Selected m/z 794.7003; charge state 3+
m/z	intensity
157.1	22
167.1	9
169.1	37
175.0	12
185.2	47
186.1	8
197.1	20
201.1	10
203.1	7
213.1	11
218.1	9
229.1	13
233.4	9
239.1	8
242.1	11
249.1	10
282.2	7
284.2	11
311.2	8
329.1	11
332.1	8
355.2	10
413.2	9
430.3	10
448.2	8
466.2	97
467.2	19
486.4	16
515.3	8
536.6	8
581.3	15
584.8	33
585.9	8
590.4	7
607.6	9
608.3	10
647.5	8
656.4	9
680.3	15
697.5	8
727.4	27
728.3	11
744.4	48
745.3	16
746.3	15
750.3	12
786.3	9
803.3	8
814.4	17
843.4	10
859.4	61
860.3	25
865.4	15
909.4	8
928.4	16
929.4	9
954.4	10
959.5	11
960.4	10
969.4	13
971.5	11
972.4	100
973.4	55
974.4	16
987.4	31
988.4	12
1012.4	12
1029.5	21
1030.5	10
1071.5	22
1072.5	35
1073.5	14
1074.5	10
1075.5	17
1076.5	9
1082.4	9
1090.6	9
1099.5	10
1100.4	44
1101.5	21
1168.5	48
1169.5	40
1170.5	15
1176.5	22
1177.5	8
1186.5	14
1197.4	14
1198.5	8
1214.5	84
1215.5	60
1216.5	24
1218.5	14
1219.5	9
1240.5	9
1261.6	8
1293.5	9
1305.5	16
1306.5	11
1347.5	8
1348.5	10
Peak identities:
185.2,y1 +R[Label:13C(6)15N(4)]
329.1,y3 +GS
466.2,y4 +H
581.3,y5 +D
744.4,y6 +Y
859.4,y7 +D
430.3,y7^2+
972.4,y8 +L
1071.5,y9 +V
1168.5,y10 +P
584.8,y10^2+
203.1,b2 +DS
803.3,b7
987.4,b9 +PS
1100.4,b10 +L
1214.5,b11 +N
656.4,b12^2+ +P
1099.5,b20^2+
167.1,y1-H2O
311.2,y3-H2O
448.2,y4-H2O
954.4,y8-H2O
332.1,b3-H2O
786.3,b7-NH3
969.4,b9-H2O
1293.5,b12-H2O
175.0,a2
1090.6,y19^2+ or b20-H2O^2+
467.2,y4 M+1
745.3,y6 M+1
860.3,y7 M+1
973.4,y8 M+1
988.4,b9 M+1
1101.5,b10 M+1
1169.5,y10 M+1
1215.5,b11 M+1
Peptide: DSFDDR[Label:13C(6)15N(4)]GPSLNPVLDYDHGSR[Label:13C(6)15N(4)]
Match confidence: very high
Lower-ranked matches: -
PTMs: a heavy SILAC label on R6 and a heavy SILAC label on R21
Chemical formula: C88[13C]12H148N22[15N]8O37
Precursor error: +0.2 ppm
Share of listed intensity explained: 56%
Backbone bonds with an ion: 13 of 20

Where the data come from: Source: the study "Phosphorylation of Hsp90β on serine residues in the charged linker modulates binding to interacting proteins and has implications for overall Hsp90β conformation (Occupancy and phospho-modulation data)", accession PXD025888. The sample originates from Homo sapiens. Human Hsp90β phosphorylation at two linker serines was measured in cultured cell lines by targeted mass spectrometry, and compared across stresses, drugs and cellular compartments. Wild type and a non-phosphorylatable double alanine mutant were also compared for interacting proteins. Acquisition instrument: Orbitrap Fusion. Fragment tolerance: 0.5 m/z.